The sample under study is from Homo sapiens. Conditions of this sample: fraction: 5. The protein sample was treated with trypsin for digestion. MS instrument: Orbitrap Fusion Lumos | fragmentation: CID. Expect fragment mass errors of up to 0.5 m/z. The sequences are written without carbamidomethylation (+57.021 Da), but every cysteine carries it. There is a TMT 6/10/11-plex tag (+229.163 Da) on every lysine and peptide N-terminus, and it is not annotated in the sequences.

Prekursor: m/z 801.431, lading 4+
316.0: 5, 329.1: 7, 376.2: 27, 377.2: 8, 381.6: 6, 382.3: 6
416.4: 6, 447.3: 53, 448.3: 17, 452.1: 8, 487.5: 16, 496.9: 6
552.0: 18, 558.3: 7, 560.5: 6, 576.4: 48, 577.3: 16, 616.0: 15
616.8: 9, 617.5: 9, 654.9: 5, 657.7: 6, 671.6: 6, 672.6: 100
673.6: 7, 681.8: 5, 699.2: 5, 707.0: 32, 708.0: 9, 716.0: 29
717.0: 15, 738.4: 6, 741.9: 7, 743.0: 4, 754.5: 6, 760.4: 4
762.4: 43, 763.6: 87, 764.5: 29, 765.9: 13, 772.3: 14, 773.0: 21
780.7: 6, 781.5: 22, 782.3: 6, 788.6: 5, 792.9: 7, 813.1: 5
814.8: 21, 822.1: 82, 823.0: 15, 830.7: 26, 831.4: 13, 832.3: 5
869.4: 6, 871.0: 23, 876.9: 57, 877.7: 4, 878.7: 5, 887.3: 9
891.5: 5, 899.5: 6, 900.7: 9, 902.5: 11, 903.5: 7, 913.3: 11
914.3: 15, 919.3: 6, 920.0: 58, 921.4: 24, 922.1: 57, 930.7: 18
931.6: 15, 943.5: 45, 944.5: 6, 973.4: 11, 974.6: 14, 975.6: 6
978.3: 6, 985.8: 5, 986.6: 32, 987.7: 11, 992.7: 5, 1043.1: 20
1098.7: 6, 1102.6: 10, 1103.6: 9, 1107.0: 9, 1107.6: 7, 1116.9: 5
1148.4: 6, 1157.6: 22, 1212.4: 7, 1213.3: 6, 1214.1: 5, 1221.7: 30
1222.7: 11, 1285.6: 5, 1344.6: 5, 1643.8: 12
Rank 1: VSTDQAAAEQLSLVQAELQTQWEAK (confidence 0.99)
Elemental formula: C134[13C]8H230N34[15N]2O47; Theoretical neutral mass: 3201.6923 Da; Explained intensity: 49%; Backbone bonds with an ion: 16 of 24; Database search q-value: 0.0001; Protein's organism: Homo sapiens; Residues whose order the peaks leave open: S2-Q5, Q15-L18, Q19-T20
Explained peaks: 329.1 b1+, 376.2 y1+, 377.2 y1+ M+1, 447.3 y2+, 448.3 y2+ M+1, 558.3 y3-H2O+, 560.5 y7++, 576.4 y3+, 577.3 y3+ M+1, 616.0 b10++, 672.6 b11++, 707.0 b12-H2O++, 716.0 b12++, 760.4 b5+, 762.4 y4+, 763.6 b13-H2O++, 822.1 b14++, 830.7 y12++, 876.9 b15-H2O++, 887.3 y13++, 902.5 b7+, 903.5 b7+ M+1, 921.4 b16++ or y14-H2O++, 930.7 y14++, 973.4 b8+, 974.6 y6-NH3+, 975.6 y6-NH3+ M+1, 1102.6 b9+, 1157.6 b20++